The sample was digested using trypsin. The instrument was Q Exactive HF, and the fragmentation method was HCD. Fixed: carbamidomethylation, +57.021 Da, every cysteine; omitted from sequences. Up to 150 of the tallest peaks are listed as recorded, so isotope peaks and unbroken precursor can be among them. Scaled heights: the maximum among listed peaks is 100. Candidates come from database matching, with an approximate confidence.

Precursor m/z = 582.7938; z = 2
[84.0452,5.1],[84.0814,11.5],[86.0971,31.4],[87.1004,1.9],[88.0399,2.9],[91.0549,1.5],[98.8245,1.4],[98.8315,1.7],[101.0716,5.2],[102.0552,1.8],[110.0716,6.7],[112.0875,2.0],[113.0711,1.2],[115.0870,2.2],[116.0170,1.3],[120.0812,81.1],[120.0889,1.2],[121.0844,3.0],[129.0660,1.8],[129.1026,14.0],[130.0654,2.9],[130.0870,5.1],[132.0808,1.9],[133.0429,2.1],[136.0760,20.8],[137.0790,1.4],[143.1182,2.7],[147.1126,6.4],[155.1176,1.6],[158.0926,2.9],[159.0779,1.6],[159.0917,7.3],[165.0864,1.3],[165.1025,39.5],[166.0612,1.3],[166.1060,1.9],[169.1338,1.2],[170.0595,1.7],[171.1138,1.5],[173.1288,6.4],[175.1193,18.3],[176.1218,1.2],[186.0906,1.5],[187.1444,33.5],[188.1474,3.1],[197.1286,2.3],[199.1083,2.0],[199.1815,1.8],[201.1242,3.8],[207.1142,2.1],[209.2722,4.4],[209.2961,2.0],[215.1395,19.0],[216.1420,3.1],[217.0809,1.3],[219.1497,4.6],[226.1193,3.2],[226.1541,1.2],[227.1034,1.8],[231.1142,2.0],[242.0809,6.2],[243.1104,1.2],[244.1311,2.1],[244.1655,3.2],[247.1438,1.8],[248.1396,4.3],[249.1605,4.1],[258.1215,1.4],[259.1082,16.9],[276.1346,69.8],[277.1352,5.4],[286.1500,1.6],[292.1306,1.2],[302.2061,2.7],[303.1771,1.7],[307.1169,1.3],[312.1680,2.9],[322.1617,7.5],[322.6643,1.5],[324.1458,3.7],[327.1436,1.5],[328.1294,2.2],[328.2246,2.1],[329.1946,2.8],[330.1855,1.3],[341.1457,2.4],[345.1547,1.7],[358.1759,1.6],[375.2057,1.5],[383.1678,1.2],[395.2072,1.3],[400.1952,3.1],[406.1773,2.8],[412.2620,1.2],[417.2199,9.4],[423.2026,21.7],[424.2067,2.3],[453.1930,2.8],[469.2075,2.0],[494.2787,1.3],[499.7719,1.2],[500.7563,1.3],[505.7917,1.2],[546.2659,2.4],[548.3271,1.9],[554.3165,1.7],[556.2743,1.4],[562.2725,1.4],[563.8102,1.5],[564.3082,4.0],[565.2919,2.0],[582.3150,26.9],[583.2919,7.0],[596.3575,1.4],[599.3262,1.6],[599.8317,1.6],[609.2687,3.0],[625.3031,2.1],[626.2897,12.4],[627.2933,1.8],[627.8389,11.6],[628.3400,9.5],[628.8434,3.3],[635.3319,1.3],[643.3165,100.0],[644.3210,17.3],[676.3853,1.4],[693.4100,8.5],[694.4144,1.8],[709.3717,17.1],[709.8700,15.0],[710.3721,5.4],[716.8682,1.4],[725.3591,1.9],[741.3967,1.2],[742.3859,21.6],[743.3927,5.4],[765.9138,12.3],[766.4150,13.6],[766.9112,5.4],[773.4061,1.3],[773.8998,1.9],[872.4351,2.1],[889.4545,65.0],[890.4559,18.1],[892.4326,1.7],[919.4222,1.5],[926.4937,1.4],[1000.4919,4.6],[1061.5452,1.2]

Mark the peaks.
y1 at 175.1193, y2 at 303.1771, y3 at 417.2199, y4 at 546.2659, y5 at 643.3165, y5(2+) at 322.1617, y6 at 742.3859, y7 at 889.4545, b2 at 276.1346, b3 at 423.2026, y1-NH3 at 158.0926, y2-NH3 at 286.1500, y3-NH3 at 400.1952, y5-H2O at 625.3031, y5-NH3 at 626.2897, y6-NH3 at 725.3591, y7-NH3 at 872.4351, y8-NH3 at 1000.4919, b2-H2O at 258.1215, b2-NH3 at 259.1082, b3-NH3 at 406.1773, a2 at 248.1396, a3 at 395.2072, internal VP-CO at 169.1338, internal VP at 197.1286, internal PE-CO at 199.1083, internal FV-CO at 219.1497, internal PE at 227.1034, internal NQ at 243.1104, internal FV at 247.1438, internal PEN at 341.1457, internal QFV at 375.2057, internal PENQ at 469.2075, Imm-E-H2O at 84.0452, Imm-Q at 101.0716, Imm-E at 102.0552, Imm-R-NH3 at 112.0875, Imm-F at 120.0812, Imm-F+i at 121.0844, y1+i at 176.1218, b2+i at 277.1352, y5(2+)+i at 322.6643, b3+i at 424.2067, y5-NH3+i at 627.2933, y5+i at 644.3210, y6+i at 743.3927, y7+i at 890.4559

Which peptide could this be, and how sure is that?
  FQFVPENQR: 0.99

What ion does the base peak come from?
The signal at m/z 643.3165 corresponds to y5, namely the last 5 residues (PENQR), charge 1+.

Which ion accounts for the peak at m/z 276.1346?
That peak, m/z 276.1346, is b2: the first 2 residues (FQ), charge 1+.